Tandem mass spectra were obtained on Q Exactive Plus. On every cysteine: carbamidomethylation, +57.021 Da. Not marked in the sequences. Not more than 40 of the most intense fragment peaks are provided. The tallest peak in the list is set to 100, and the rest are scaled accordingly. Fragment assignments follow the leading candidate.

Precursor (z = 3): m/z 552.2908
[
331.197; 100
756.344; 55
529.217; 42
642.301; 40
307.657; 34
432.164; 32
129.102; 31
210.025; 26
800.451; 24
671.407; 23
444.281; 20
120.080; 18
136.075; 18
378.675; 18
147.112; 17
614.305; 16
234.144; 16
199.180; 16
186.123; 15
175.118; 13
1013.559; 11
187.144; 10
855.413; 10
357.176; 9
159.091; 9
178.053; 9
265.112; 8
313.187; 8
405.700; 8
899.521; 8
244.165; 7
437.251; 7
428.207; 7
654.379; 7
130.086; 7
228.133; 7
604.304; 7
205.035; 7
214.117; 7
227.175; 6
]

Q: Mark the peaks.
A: 147.112 [y1], 234.144 [y2], 331.197 [y3], 444.281 [y4], 671.407 [y6], 800.451 [y7], 899.521 [y8], 1013.559 [y9], 432.164 [b3], 529.217 [b4], 265.112 [b4(2+)], 642.301 [b5], 756.344 [b6], 378.675 [b6(2+)], 855.413 [b7], 428.207 [b7(2+)], 129.102 [y1-18], 130.086 [y1-17], 313.187 [y3-18], 654.379 [y6-17], 614.305 [a5], 186.123 [int(NV-28)], 199.180 [int(LL-28)], 214.117 [int(NV)], 227.175 [int(LL)], 228.133 [int(IN)], 357.176 [int(ENL)]

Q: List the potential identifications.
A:
#1 CRDPINVENLLPSK | 0.99